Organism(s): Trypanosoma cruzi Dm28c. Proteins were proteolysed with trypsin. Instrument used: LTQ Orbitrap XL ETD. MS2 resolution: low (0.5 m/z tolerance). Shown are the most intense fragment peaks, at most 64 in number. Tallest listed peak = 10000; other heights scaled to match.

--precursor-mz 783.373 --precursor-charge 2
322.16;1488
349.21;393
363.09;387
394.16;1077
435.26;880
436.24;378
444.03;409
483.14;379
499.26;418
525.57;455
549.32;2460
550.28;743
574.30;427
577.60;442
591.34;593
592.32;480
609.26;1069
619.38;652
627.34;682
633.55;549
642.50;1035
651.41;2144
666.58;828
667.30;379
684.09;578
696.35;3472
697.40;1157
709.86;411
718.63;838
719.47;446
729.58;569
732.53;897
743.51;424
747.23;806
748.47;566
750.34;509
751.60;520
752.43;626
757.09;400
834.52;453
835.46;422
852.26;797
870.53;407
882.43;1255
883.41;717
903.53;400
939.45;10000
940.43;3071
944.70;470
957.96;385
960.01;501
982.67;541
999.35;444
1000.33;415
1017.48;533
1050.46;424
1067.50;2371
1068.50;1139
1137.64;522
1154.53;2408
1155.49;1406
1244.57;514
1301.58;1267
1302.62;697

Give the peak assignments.
322.16  y2
394.16  b3-18
435.26  y3
499.26  b4
549.32  y4
550.28  y4 isotope
609.26  b5-18
627.34  b5
642.50  y11-18^2+
651.41  y11^2+
667.30  b6-17
696.35  y5
697.40  y5 isotope
750.34  y6-17
852.26  b8-18
882.43  y7
883.41  y7 isotope
939.45  y8
940.43  y8 isotope
999.35  b9-18
1017.48  b9
1050.46  y9-17
1067.50  y9
1068.50  y9 isotope
1154.53  y10
1155.49  y10 isotope
1244.57  b11
1301.58  y11
1302.62  y11 isotope

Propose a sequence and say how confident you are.
YTFSQGDAFNIFR - 99%